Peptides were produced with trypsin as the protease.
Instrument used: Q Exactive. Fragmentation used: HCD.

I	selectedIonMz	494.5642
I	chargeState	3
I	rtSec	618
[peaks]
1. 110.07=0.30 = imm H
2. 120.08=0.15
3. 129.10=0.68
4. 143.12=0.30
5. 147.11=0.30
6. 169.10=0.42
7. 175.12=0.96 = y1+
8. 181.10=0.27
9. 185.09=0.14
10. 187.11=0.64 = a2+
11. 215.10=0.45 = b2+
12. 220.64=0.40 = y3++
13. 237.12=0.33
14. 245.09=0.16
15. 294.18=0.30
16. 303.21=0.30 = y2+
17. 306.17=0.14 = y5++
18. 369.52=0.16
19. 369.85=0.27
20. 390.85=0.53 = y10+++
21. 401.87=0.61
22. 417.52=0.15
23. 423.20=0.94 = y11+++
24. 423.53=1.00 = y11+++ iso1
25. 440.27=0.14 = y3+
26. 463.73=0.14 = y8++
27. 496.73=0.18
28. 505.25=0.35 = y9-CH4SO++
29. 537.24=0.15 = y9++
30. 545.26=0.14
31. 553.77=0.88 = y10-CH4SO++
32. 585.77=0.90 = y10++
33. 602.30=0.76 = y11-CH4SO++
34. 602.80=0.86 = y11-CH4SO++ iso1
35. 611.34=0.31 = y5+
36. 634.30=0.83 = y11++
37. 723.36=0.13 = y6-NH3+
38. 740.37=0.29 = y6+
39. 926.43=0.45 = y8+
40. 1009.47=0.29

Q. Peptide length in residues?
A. 13 amino acid residues.

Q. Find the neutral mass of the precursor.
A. Neutral mass = 3 × (m/z − 1.00728) = 1480.671 Da.

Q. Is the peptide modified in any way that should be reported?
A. Yes: oxidation on M5.

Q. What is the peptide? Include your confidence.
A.
#1 VDPPM(ox)GEEGNHKR	near certain, 99%